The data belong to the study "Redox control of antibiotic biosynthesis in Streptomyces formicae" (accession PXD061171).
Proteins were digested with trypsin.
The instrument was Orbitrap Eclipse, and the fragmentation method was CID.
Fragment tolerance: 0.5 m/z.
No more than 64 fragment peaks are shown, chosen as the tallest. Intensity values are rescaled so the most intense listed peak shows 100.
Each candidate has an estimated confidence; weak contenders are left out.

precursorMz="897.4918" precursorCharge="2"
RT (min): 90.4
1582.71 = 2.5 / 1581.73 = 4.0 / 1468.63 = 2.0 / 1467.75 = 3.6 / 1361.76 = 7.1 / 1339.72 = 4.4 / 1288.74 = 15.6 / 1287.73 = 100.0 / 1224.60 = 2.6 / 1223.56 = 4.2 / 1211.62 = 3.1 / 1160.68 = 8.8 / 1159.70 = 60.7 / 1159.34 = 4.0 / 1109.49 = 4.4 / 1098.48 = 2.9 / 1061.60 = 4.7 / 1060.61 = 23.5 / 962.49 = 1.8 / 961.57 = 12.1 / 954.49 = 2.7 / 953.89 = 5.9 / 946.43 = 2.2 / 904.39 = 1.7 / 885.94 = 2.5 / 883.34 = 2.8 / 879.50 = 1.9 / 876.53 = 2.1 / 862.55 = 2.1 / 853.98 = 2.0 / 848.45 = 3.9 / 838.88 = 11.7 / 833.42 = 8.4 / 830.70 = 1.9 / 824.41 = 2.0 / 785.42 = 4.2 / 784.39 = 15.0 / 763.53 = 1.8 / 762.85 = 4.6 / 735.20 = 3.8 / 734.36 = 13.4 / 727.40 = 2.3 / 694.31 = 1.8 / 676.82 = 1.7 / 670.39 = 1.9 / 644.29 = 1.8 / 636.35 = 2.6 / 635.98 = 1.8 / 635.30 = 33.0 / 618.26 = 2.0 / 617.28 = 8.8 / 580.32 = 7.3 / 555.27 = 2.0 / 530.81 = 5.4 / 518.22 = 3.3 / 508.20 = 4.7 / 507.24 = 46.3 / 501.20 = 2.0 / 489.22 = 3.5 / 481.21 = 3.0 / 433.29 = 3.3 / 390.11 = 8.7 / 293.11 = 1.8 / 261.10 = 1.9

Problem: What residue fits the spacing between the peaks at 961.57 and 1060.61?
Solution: The distance between the peaks is 99.04, which fits the residue mass of valine (V), 99.07.

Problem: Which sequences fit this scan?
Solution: (tmtpro)-GAPGNFIVVQPYEV
Estimated confidence: 0.99

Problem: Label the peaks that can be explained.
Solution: 1287.73 (b10+), 1159.70 (b9+), 507.24 (y4+), 635.30 (y5+), 1060.61 (b8+), 1288.74 (b10+ M+1), 734.36 (y6+), 961.57 (b7+), 617.28 (y5-H2O+), 1160.68 (b9+ M+1), 833.42 (y7+), 1361.76 (y12+), 508.20 (y4+ M+1), 1061.60 (b8+ M+1), 848.45 (b6+), 735.20 (y6+ M+1), 489.22 (y4-H2O+), 433.29 (b2+), 946.43 (y8+), 962.49 (b7+ M+1)

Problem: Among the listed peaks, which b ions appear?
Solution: b2, b6, b7, b8, b9 and b10.